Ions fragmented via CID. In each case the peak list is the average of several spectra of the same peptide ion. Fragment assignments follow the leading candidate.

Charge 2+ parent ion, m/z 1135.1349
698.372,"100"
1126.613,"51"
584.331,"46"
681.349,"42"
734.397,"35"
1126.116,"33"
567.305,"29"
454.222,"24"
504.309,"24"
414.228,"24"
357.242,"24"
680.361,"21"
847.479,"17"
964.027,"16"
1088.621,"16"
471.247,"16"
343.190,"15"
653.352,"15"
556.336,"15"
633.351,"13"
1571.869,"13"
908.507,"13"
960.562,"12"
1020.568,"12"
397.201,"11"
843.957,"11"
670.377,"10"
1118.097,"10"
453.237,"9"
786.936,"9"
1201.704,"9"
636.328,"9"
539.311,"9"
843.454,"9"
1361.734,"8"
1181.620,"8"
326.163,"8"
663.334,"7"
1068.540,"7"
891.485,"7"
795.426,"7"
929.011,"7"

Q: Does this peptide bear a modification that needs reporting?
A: Yes. Modification(s): carbamidomethylation on C10.

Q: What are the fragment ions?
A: y(3) 357.242; y(4) 504.309; y(5) 633.351; y(6) 734.397; y(7) 847.479; y(8) 960.562; y(9) 1088.621; y(10) 1201.704; y(11) 1361.734; y(13) 1571.869; y(14)++ 843.454; y(17)++ 964.027; y(18)++ 1020.568; b(3) 343.190; b(4) 414.228; b(5) 471.247; b(6) 584.331; b(7) 698.372; b(8) 795.426; b(9) 908.507; b(10) 1068.540; b(11) 1181.620; b(3)-NH3 326.163; b(4)-NH3 397.201; b(5)-H2O 453.237; b(5)-NH3 454.222; b(6)-NH3 567.305; b(7)-H2O 680.361; b(7)-NH3 681.349; b(9)-NH3 891.485; a(6) 556.336; a(7) 670.377; prec-H2O++ 1126.116; prec-NH3++ 1126.613; y(14)++ isotope 843.957

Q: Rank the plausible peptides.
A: QTIAGLNPLC[Carbamidomethyl]IQLLTEFPIK [0.99]